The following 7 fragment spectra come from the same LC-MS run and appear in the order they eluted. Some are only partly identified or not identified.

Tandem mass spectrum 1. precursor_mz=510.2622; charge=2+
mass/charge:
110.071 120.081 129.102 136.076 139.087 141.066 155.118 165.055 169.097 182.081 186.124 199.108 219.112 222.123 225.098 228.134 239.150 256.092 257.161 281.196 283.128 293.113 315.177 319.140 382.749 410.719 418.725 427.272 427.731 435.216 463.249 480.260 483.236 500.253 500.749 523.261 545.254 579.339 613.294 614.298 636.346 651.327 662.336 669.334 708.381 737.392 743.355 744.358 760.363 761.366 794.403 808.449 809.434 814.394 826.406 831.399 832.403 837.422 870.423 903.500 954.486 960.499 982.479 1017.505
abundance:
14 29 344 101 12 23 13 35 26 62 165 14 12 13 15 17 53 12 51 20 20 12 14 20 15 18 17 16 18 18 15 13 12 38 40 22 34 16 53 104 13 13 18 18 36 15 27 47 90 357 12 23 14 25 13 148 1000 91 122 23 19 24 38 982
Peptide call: KGAEHITTY (prob. 90%)
Elemental formula: C45H70N12O15
Precursor mass error: +1.5 ppm
Fragment matches: [(182.081, "y1"), (283.128, "y2"), (186.124, "b2"), (257.161, "b3"), (523.261, "b5"), (636.346, "b6"), (737.392, "b7"), (169.097, "b2-NH3"), (239.150, "b3-H2O"), (410.719, "b8-H2O(2+)"), (110.071, "imm(H)"), (136.076, "imm(Y)")]

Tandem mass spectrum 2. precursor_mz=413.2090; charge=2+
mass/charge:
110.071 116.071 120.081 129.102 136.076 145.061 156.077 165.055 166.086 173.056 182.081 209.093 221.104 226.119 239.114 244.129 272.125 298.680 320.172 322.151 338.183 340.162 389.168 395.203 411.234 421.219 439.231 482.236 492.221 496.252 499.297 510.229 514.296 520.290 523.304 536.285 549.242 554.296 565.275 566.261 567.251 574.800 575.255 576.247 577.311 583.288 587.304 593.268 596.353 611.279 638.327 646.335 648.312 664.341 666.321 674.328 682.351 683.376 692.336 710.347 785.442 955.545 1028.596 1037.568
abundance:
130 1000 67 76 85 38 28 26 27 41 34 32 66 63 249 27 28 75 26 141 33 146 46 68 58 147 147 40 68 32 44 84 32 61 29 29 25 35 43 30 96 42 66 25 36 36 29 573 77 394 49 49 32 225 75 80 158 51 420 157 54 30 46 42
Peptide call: DGVTHTVP (prob. 80%)
Fragment matches: [(116.071, "y1"), (554.296, "y5"), (173.056, "b2"), (272.125, "b3"), (510.229, "b5"), (611.279, "b6"), (710.347, "b7"), (536.285, "y5-H2O"), (492.221, "b5-H2O"), (593.268, "b6-H2O"), (692.336, "b7-H2O"), (145.061, "a2"), (244.129, "a3"), (482.236, "a5"), (583.288, "a6"), (682.351, "a7"), (221.104, "int(TH-H2O)"), (239.114, "int(TH)"), (320.172, "int(VTH-H2O)"), (322.151, "int(THT-H2O)"), (338.183, "int(VTH)"), (340.162, "int(THT)"), (395.203, "int(GVTH)"), (439.231, "int(VTHT)"), (110.071, "imm(H)")]

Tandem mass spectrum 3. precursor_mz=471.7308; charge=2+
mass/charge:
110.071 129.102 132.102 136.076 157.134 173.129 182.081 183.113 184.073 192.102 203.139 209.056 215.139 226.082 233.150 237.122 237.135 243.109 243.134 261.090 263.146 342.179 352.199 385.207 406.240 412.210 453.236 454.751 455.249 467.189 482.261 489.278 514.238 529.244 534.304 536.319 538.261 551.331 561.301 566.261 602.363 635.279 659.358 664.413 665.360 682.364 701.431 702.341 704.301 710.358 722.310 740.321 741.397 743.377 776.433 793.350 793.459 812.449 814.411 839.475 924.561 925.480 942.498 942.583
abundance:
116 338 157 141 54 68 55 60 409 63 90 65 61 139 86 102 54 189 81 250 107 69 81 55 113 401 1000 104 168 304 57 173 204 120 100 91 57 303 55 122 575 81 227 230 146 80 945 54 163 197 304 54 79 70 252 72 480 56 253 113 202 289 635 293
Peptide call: HVDDVSSAL (prob. 90%)
Elemental formula: C39H63N11O16
Precursor mass error: +1.7 ppm
Fragment matches: [(132.102, "y1"), (203.139, "y2"), (237.135, "b2"), (467.189, "b4"), (566.261, "b5"), (740.321, "b7"), (635.279, "b6-H2O"), (722.310, "b7-H2O"), (793.350, "b8-H2O"), (538.261, "a5"), (110.071, "imm(H)")]
Further peaks fit a co-eluting peptide: KALTHLEM [z=2] - y4 529.244, b5 551.331, b6 664.413, y6 743.377, b7 793.459, y7 814.411

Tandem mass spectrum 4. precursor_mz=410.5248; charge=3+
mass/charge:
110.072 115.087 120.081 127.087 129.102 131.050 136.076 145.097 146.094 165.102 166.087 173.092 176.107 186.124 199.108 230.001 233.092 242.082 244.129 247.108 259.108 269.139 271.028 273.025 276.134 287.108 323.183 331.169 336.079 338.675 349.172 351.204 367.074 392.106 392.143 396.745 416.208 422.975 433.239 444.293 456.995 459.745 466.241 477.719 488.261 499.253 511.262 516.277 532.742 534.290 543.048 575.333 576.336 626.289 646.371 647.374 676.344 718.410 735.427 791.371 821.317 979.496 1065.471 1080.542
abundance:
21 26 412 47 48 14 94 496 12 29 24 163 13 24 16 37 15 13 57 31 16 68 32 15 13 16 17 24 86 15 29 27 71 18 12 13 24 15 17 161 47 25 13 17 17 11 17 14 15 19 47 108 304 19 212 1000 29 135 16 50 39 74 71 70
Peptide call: FQYDSTHGKF (prob. 99%)
Elemental formula: C57H76N14O17
Precursor mass error: +1.0 ppm
Fragment matches: [(166.087, "y1"), (351.204, "y3"), (176.107, "y3(2+)"), (488.261, "y4"), (676.344, "y6"), (338.675, "y6(2+)"), (791.371, "y7"), (477.719, "y8(2+)"), (276.134, "b2"), (532.742, "b9(2+)"), (1065.471, "y9-NH3"), (259.108, "b2-NH3"), (110.072, "imm(H)"), (120.081, "imm(F)"), (136.076, "imm(Y)")]

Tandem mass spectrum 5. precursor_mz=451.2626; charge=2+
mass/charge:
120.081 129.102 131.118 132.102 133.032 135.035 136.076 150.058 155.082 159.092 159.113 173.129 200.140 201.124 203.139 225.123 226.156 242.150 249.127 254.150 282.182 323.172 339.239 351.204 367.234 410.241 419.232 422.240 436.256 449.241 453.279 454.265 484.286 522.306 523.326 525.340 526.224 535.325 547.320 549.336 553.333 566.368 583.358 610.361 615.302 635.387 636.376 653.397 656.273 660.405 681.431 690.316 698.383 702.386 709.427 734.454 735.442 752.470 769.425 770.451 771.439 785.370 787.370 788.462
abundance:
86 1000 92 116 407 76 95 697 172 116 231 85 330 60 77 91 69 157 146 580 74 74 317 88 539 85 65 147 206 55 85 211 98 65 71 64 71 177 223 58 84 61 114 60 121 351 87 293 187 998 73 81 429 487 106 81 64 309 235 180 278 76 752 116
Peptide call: AKPGVISVM (prob. 99%)
Elemental formula: C40H72N10O11S
Precursor mass error: +0.4 ppm
Fragment matches: [(150.058, "y1"), (249.127, "y2"), (449.241, "y4"), (702.386, "y7"), (200.140, "b2"), (453.279, "b5"), (566.368, "b6"), (653.397, "b7"), (752.470, "b8"), (436.256, "b5-NH3"), (549.336, "b6-NH3"), (635.387, "b7-H2O"), (636.376, "b7-NH3"), (734.454, "b8-H2O"), (735.442, "b8-NH3"), (254.150, "int(PGV)"), (367.234, "int(PGVI)"), (454.265, "int(PGVIS)"), (553.333, "int(PGVISV)")]

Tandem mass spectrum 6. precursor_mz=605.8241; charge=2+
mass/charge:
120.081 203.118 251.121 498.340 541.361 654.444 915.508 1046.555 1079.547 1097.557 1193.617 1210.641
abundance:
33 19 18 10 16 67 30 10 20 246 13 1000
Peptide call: FMYDRPLRL (prob. 90%)
Elemental formula: C56H87N15O13S
Precursor mass error: +0.7 ppm
Fragment matches: [(498.340, "y4"), (654.444, "y5"), (1079.547, "b8"), (915.508, "y7-NH3"), (1046.555, "y8-NH3"), (251.121, "a2"), (1210.641, "p"), (120.081, "imm(F)")]

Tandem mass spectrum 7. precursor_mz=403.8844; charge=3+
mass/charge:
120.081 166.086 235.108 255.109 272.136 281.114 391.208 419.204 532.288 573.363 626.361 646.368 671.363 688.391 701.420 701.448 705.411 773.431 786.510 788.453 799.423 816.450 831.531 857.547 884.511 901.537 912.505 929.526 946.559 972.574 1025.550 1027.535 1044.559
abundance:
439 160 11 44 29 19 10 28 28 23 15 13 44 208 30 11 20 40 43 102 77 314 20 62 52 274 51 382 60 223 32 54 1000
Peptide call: DRFLRQLDF (prob. 99%)
Elemental formula: C55H84N16O15
Precursor mass error: +1.0 ppm
Fragment matches: [(166.086, "y1"), (281.114, "y2"), (272.136, "b2"), (419.204, "b3"), (532.288, "b4"), (688.391, "b5"), (816.450, "b6"), (929.526, "b7"), (1044.559, "b8"), (773.431, "y6-H2O"), (255.109, "b2-NH3"), (671.363, "b5-NH3"), (799.423, "b6-NH3"), (912.505, "b7-NH3"), (1027.535, "b8-NH3"), (391.208, "a3"), (788.453, "a6"), (901.537, "a7"), (573.363, "int(RFLR)"), (120.081, "imm(F)")]

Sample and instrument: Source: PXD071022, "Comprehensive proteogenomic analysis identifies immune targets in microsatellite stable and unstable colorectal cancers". The analysed material came from Homo sapiens. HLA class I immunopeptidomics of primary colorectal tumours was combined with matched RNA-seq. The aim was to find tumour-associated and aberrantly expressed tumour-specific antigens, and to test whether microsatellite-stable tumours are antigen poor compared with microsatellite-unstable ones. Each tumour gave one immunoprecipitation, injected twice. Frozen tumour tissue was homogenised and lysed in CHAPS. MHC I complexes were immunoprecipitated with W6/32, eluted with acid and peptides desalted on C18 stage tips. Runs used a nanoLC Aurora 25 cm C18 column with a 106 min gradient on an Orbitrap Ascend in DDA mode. Sample details: material: primary tumor tissue (colon); clinical group: colorectal adenocarcinoma; extract: HLA class I peptides (W6/32 immunoprecipitation). No protease step here; the peptides were measured undigested. The measurements were made on Orbitrap Ascend.